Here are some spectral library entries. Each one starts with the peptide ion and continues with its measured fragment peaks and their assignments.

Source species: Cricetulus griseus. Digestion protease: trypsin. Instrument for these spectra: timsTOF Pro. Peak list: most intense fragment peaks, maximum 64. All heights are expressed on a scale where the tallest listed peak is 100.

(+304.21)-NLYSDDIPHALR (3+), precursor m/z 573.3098
* 110.073(50%) (imm H)
* 136.079(100%)
* 155.107(22%)
* 158.089(13%)
* 166.064(15%)
* 175.119(45%) (y1)
* 181.110(28%)
* 185.108(12%)
* 203.068(4%)
* 209.105(15%)
* 212.140(6%)
* 228.172(5%)
* 231.083(9%)
* 235.114(6%)
* 237.094(6%)
* 239.138(10%)
* 253.236(72%)
* 255.247(75%)
* 257.256(93%)
* 259.263(72%)
* 261.272(69%)
* 265.284(69%)
* 267.292(93%)
* 275.190(10%)
* 277.130(10%)
* 281.204(6%)
* 309.198(5%)
* 313.256(14%)
* 323.178(10%)
* 355.182(7%)
* 357.114(6%)
* 365.255(5%)
* 411.202(4%)
* 419.260(14%) (b1)
* 459.332(5%)
* 467.358(4%)
* 476.331(5%)
* 479.284(5%)
* 496.298(6%) (y4)
* 519.306(4%)
* 532.341(36%) (b2)
* 576.318(8%) (y5-NH3)
* 593.353(42%) (y5)
* 624.256(5%)
* 630.412(7%)
* 643.404(4%)
* 655.357(9%)
* 664.369(4%)
* 695.411(4%) (b3)
* 698.356(5%)
* 706.434(12%) (y6)
* 757.448(5%)
* 775.413(5%)
* 781.502(6%)
* 821.469(5%) (y7)
* 861.470(4%)
* 897.454(5%) (b5)
* 936.494(7%) (y8)
* 993.616(10%)
* 1007.597(5%)
* 1012.495(18%) (b6)
* 1018.637(4%)
* 1023.536(19%) (y9)
* 1039.594(6%)
ID confidence: very strong

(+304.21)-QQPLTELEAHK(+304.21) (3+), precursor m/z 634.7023
* 110.073(19%) (imm H)
* 136.083(8%)
* 181.109(5%)
* 183.153(6%)
* 203.124(5%)
* 211.141(2%)
* 215.141(2%)
* 229.138(6%)
* 230.163(2%)
* 231.105(2%)
* 235.125(5%)
* 237.146(5%)
* 239.111(5%)
* 253.244(54%)
* 255.250(91%)
* 259.262(75%)
* 261.269(100%)
* 263.186(73%)
* 267.290(74%)
* 279.171(3%)
* 287.169(4%)
* 294.180(2%)
* 294.700(3%)
* 305.217(6%)
* 309.148(4%)
* 315.138(6%)
* 322.243(2%)
* 331.163(4%)
* 335.150(3%)
* 344.191(2%)
* 345.171(3%)
* 351.213(4%)
* 405.307(5%)
* 417.200(2%)
* 427.245(2%)
* 433.274(17%) (b1)
* 450.300(4%)
* 465.342(2%)
* 512.264(2%)
* 533.339(3%) (a2)
* 551.302(2%)
* 553.288(2%)
* 560.332(3%)
* 561.331(41%) (b2)
* 573.332(5%)
* 588.377(14%) (y2)
* 589.394(2%)
* 602.306(2%)
* 658.382(2%) (b3)
* 659.408(6%) (y3)
* 683.364(2%)
* 743.439(3%)
* 770.460(3%) (y4-H2O)
* 771.467(8%) (b4)
* 788.450(4%) (y4)
* 837.529(3%)
* 854.503(2%) (b5-H2O)
* 871.479(2%)
* 901.548(17%) (y5)
* 971.517(2%)
* 1001.561(4%) (b6)
* 1059.666(2%)
* 1743.021(2%)
* 1900.980(3%)
ID confidence: very strong